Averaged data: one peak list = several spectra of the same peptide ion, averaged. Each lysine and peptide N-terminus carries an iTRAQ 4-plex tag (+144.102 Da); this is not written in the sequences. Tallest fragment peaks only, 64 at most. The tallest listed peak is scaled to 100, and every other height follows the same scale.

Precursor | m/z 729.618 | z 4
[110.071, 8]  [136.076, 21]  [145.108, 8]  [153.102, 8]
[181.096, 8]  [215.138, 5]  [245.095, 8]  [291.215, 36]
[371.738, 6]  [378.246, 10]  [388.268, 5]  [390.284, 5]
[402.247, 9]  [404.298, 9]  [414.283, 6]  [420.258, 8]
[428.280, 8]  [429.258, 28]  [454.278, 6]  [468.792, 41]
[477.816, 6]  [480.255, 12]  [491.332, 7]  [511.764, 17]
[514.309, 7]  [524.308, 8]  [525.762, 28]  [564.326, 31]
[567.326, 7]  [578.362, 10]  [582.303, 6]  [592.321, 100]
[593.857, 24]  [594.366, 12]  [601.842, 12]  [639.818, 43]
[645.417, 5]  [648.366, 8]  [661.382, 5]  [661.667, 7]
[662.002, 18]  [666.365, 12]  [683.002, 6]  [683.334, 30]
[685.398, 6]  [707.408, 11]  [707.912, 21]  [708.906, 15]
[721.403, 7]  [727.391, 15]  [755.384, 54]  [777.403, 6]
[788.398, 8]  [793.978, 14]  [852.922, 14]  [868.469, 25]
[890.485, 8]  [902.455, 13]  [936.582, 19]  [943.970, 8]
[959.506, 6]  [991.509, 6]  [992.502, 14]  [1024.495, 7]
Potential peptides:
- GLNYYLPM(+15.99)VEEDEHEPKFEK (prob. 0.99)
Cleavages seen: 13 of 19 | Residues the ladder does not order: G1-N3, P7-M8, E11-D12, H14-E15, P16-K17
Interpreted peaks: 291.215 y1; 420.258 y2; 567.326 y3; 936.582 y5; 468.792 y5++; 601.842 y7++; 666.365 y8++; 788.398 y10++; 852.922 y11++; 902.455 y12++; 1024.495 y14++; 683.334 y14+++; 429.258 b3; 592.321 b4; 755.384 b5; 868.469 b6; 402.247 y2-H2O; 524.308 y6-H2O++; 992.502 y14-CH4SO++; 564.326 a4; 727.391 a5; 245.095 int PM(+15.99); 110.071 Imm-H; 136.076 Imm-Y; 145.108 cleaved tag

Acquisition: This sample is of Plasmodium falciparum origin. Fragmentation by HCD.